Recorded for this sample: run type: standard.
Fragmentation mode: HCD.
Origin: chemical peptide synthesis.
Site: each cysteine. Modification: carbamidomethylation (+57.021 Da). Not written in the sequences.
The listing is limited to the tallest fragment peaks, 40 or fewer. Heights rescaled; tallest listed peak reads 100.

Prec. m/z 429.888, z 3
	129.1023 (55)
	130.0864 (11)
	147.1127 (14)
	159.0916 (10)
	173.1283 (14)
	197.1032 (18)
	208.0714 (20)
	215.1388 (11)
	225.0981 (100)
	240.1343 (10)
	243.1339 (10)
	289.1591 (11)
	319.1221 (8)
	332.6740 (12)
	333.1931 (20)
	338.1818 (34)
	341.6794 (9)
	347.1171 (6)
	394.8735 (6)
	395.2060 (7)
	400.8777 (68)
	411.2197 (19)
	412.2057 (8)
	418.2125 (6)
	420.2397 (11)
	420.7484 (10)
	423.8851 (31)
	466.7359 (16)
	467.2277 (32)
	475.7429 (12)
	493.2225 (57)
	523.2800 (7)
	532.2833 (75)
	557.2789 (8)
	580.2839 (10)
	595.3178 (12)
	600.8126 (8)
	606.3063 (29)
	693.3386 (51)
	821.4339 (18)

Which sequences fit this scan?
SHLEKSLCWK
Conf.: confident, 99%

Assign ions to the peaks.
225.0981 b2
532.2833 y8 2+
400.8777 y9 3+
493.2225 y3
129.1023 y1-H2O
693.3386 y5
338.1818 b3
467.2277 b4
423.8851 p-H2O 3+
606.3063 y4
333.1931 y2
411.2197 y6 2+
821.4339 y6
197.1032 a2
466.7359 y7-H2O 2+
147.1127 y1
595.3178 b5
475.7429 y7 2+
332.6740 b6-H2O 2+
215.1388 int. LE-CO
289.1591 b5-H2O 2+
130.0864 y1-NH3
159.0916 imm(W)
243.1339 int. LE
341.6794 b6 2+
600.8126 y9 2+
319.1221 int. CW-CO
523.2800 y8-H2O 2+
347.1171 int. CW